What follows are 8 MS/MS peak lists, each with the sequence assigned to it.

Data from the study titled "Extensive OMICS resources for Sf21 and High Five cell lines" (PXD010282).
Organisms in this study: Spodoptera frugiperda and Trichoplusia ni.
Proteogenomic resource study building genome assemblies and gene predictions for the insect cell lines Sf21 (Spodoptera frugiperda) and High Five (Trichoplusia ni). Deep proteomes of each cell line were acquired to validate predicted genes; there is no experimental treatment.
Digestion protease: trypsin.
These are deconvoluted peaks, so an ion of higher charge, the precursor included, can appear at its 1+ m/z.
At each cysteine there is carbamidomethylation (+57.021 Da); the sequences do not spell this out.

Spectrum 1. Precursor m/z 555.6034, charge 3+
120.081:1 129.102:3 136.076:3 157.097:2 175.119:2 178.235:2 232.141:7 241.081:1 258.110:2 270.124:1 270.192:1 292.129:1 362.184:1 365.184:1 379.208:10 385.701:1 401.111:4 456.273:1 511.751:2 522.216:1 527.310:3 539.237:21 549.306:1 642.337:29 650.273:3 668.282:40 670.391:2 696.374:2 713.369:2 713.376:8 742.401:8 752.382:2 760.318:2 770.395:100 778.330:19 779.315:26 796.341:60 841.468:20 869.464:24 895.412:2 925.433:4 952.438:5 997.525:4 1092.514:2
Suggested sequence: RLWADAGVQECFGR
Match confidence: very strong, 99%
Also possible: -
Error: -0.3 ppm; Bonds covered: 12 of 13; Precursor neutral mass: 1663.788 Da
Ion assignments: 175.12: y1, 232.14: y2, 379.21: y3, 539.24: y4, 270.12: y4^2, 668.28: y5, 796.34: y6, 895.41: y7, 952.44: y8, 270.19: b2, 456.27: b3, 527.31: b4, 642.34: b5, 713.38: b6, 770.40: b7, 385.70: b7^2, 869.46: b8, 997.53: b9, 362.18: y3-NH3, 522.22: y4-NH3, 650.27: y5-H2O, 778.33: y6-H2O, 779.32: y6-NH3, 752.38: b7-H2O, 742.40: a7, 841.47: a8, 129.10: internal GV-CO, 157.10: internal GV, 258.11: internal QE, 120.08: immonium F

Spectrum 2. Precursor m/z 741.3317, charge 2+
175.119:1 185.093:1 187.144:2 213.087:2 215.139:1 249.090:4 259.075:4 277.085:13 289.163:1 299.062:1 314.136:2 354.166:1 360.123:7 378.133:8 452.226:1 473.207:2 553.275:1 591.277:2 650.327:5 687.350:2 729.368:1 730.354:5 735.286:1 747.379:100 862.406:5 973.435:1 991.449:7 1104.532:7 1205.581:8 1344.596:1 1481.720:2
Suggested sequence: M(ox)ETLEDPPTYNR
Match confidence: very strong, 99%
Also possible: -
Error: -1.1 ppm; Bonds covered: 10 of 11; Precursor neutral mass: 1480.649 Da
Ion assignments: 175.12: y1, 289.16: y2, 452.23: y3, 553.28: y4, 650.33: y5, 747.38: y6, 862.41: y7, 991.45: y8, 1104.53: y9, 1205.58: y10, 277.09: b2, 378.13: b3, 735.29: b6, 729.37: y6-H2O, 730.35: y6-NH3, 973.44: y8-H2O, 213.09: b2-CH4SO, 259.08: b2-H2O, 314.14: b3-CH4SO, 360.12: b3-H2O, 473.21: b4-H2O, 249.09: a2, 187.14: internal TL-CO, 215.14: internal TL

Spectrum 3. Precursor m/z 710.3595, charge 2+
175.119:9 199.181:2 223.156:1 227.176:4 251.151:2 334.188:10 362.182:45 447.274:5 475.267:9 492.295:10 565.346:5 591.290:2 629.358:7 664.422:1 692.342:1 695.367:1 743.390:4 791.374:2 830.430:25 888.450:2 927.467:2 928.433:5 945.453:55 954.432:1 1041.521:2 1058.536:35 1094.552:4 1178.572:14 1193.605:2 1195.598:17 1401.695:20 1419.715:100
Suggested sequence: (pyro)-QLHLDSNHGFIR
Match confidence: very strong, 99%
Also possible: -
Error: -0.7 ppm; Bonds covered: 8 of 11; Precursor neutral mass: 1418.704 Da
Ion assignments: 175.12: y1, 492.30: y4, 629.36: y5, 743.39: y6, 830.43: y7, 945.45: y8, 1058.54: y9, 1195.60: y10, 362.18: b3, 475.27: b4, 791.37: b7, 928.43: b8, 1041.52: y9-NH3, 1178.57: y10-NH3, 334.19: a3, 447.27: a4, 1419.72: precursor, 223.16: internal LH-CO, 251.15: internal LH

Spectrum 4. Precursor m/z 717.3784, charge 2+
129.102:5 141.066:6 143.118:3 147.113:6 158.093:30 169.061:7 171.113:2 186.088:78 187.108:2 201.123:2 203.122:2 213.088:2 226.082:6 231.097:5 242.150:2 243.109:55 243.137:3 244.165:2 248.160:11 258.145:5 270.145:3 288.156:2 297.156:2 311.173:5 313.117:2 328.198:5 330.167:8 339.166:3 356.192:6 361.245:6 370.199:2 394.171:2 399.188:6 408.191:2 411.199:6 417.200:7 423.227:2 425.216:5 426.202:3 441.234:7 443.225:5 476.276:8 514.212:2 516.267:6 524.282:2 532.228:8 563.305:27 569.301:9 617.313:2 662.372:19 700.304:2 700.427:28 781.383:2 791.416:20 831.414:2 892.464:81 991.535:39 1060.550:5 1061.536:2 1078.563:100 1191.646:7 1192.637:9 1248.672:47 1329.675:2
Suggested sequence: NAGLSVTEVSDITK
Match confidence: very strong, 99%
Also possible: -
Error: +0.9 ppm; Bonds covered: 12 of 13; From protein: Bifunctional purine biosynthesis protein ATIC (LOC113500912, A0A7E5WBW0); Precursor neutral mass: 1432.742 Da
Ion assignments: 147.11: y1, 248.16: y2, 361.25: y3, 476.28: y4, 563.31: y5, 662.37: y6, 791.42: y7, 892.46: y8, 991.54: y9, 1078.56: y10, 1191.65: y11, 1248.67: y12, 186.09: b2, 243.11: b3, 356.19: b4, 443.23: b5, 129.10: y1-H2O, 1060.55: y10-H2O, 1061.54: y10-NH3, 169.06: b2-NH3, 226.08: b3-NH3, 339.17: b4-NH3, 425.22: b5-H2O, 426.20: b5-NH3, 524.28: b6-H2O, 158.09: a2, 328.20: a4, 143.12: internal GL-CO, 171.11: internal GL, 187.11: internal SV, 201.12: internal LS, 213.09: internal TE-H2O, 231.10: internal TE, 242.15: internal AGL, 258.15: internal GLS, 270.15: internal SVT-H2O, 288.16: internal SVT, 330.17: internal VTE, 417.20: internal SVTE

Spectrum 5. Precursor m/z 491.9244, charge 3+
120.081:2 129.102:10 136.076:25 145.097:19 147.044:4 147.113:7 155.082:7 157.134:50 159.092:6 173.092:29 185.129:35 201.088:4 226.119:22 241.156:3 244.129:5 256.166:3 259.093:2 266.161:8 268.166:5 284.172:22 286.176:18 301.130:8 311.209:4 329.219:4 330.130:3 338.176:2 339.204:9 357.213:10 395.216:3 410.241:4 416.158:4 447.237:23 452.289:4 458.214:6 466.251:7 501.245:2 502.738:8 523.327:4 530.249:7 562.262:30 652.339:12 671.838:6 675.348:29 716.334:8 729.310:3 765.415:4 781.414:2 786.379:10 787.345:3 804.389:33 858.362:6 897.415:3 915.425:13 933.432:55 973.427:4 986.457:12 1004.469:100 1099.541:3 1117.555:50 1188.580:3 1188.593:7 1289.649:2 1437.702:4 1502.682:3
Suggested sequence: LATALAEELDYHK
Match confidence: very strong, 99%
Also possible: -
Error: +0.2 ppm; Bonds covered: 11 of 12; From protein: Mitochondrial intermediate peptidase (LOC113502054, A0A7E5WEV8); Precursor neutral mass: 1472.751 Da
Ion assignments: 147.11: y1, 284.17: y2, 447.24: y3, 562.26: y4, 675.35: y5, 338.18: y5^2, 804.39: y6, 933.43: y7, 1004.47: y8, 502.74: y8^2, 1117.56: y9, 1188.59: y10, 1289.65: y11, 185.13: b2, 286.18: b3, 357.21: b4, 129.10: y1-H2O, 266.16: y2-H2O, 786.38: y6-H2O, 915.43: y7-H2O, 458.21: y7-H2O^2, 986.46: y8-H2O, 1099.54: y9-H2O, 671.84: y12-H2O^2, 268.17: b3-H2O, 339.20: b4-H2O, 452.29: b5-H2O, 523.33: b6-H2O, 781.41: b8-H2O, 157.13: a2, 329.22: a4, 145.10: internal AT-CO, 155.08: internal AT-H2O, 173.09: internal AT, 201.09: internal AE, 226.12: internal ATA-H2O, 244.13: internal ATA, 256.17: internal ALA, 259.09: internal EE, 301.13: internal YH, 330.13: internal AEE, 416.16: internal DYH, 136.08: immonium Y

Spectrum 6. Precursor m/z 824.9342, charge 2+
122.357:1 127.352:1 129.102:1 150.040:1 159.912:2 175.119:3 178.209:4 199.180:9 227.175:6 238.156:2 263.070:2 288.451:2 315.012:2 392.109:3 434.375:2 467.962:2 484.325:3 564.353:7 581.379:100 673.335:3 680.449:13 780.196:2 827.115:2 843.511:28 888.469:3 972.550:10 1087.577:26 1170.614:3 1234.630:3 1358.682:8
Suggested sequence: LLSTM(ox)DEYVPPIVR
Match confidence: very strong, 99%
Also possible: -
Error: -0.2 ppm; Bonds covered: 9 of 13; Precursor neutral mass: 1647.854 Da
Ion assignments: 175.12: y1, 484.33: y4, 581.38: y5, 680.45: y6, 843.51: y7, 972.55: y8, 1087.58: y9, 1234.63: y10, 227.18: b2, 564.35: y5-NH3, 1170.61: y10-CH4SO, 199.18: a2, 263.07: internal M(ox)D

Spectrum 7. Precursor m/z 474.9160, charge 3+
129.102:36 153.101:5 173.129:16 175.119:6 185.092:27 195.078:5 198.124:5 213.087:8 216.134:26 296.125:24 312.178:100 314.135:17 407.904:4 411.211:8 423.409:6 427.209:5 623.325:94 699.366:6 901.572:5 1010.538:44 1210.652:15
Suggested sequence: DPTVTASKPVDHR
Match confidence: very strong, 99%
Also possible: -
Error: -0.1 ppm; Bonds covered: 7 of 12; From protein: 26S proteasome non-ATPase regulatory subunit 5 (LOC113500662, A0A7E5WAV8); Precursor neutral mass: 1421.726 Da
Ion assignments: 175.12: y1, 312.18: y2, 427.21: y3, 623.33: y5, 1010.54: y9, 1210.65: y11, 213.09: b2, 314.14: b3, 195.08: b2-H2O, 296.13: b3-H2O, 185.09: a2, 198.12: internal SK-H2O, 216.13: internal SK

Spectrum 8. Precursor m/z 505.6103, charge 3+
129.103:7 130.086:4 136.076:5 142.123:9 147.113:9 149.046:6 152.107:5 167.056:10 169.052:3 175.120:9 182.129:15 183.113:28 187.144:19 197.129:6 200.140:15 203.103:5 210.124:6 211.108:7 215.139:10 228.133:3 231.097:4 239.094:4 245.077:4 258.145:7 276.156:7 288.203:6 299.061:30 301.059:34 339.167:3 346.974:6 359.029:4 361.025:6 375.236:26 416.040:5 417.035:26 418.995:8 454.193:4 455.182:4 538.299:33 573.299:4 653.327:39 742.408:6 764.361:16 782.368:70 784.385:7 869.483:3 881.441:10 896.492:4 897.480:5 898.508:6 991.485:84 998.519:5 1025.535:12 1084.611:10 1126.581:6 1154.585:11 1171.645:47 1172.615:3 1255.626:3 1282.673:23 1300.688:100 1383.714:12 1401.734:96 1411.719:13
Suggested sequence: LTESSVRPQLQEK
Match confidence: very strong, 99%
Also possible: -
Error: -0.6 ppm; Bonds covered: 9 of 12; From protein: Cyclin-A2-like (LOC113508488, A0A7E5X2D9); Precursor neutral mass: 1513.809 Da
Ion assignments: 147.11: y1, 276.16: y2, 742.41: y6, 898.51: y7, 1084.61: y9, 1171.65: y10, 1300.69: y11, 1401.73: y12, 215.14: b2, 998.52: b9, 129.10: y1-H2O, 130.09: y1-NH3, 258.15: y2-H2O, 1282.67: y11-H2O, 1383.71: y12-H2O, 197.13: b2-H2O, 187.14: a2